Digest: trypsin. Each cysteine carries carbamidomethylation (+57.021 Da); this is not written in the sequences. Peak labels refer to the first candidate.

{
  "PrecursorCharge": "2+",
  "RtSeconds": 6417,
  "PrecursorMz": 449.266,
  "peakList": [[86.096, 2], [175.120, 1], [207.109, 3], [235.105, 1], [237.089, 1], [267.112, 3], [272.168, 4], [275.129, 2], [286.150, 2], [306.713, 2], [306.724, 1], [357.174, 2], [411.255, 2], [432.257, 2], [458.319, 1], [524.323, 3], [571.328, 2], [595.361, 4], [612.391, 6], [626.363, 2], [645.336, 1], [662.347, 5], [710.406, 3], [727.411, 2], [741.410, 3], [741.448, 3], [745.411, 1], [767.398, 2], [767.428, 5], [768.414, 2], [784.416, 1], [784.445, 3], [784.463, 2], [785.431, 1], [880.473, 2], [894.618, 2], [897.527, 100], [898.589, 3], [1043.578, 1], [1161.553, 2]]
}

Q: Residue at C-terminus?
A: The residue is arginine (R).

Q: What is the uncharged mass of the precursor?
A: Using (m/z − 1.00728) × 2, the mass is 896.517 Da.

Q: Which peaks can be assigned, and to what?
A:
| m/z | ion |
|---|---|
| 175.120 | y1 |
| 272.168 | y2 |
| 612.391 | y5 |
| 727.411 | y6 |
| 784.445 | y7 |
| 357.174 | b4 |
| 626.363 | b6 |
| 524.323 | y4-NH3 |
| 595.361 | y5-NH3 |
| 710.406 | y6-NH3 |
| 767.428 | y7-NH3 |
| 897.527 | precursor |
| 86.096 | imm. L/I |

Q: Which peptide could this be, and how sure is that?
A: LGDALRPR
Est. probability: 0.99

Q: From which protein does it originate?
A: Large ribosomal subunit protein uL18 (rplR, P56043, Helicobacter pylori), residues 26 to 33.